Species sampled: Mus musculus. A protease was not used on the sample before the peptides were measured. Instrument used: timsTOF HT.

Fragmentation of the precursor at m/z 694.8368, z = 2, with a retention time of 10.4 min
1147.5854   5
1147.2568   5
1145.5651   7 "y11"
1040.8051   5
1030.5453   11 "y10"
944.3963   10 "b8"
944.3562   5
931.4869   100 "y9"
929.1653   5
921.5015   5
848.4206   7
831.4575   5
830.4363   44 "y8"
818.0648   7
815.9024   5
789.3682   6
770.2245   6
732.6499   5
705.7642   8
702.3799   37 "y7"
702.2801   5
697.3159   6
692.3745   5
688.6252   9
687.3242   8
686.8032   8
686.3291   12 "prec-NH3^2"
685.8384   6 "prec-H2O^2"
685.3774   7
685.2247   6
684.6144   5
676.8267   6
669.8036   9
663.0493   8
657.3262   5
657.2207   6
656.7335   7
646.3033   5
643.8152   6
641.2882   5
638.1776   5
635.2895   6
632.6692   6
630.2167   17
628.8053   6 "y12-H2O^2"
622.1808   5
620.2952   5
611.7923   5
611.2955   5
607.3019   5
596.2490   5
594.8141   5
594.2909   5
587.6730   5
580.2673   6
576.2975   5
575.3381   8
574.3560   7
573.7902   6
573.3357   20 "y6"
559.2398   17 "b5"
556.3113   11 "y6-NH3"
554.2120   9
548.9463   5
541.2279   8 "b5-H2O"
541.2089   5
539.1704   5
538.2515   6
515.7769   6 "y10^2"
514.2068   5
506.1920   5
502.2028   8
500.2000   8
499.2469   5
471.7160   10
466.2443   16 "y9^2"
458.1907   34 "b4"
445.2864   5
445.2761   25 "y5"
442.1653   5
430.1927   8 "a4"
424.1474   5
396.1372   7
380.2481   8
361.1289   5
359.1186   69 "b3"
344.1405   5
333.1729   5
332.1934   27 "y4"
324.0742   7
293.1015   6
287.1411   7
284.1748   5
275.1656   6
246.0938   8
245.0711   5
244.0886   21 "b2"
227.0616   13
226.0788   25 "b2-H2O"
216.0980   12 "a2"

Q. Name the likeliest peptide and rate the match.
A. NEDVTQEQLGGAK - 0.99

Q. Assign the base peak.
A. Ion: y9. m/z: 931.4869. Corresponds to the last 9 residues (TQEQLGGAK), charge 1+.

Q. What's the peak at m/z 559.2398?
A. m/z 559.2398 is b5: the first 5 residues (NEDVT), charge 1+.

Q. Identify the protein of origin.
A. Propionyl-CoA carboxylase beta chain, mitochondrial (Pccb, Q99MN9), residues 238 to 250.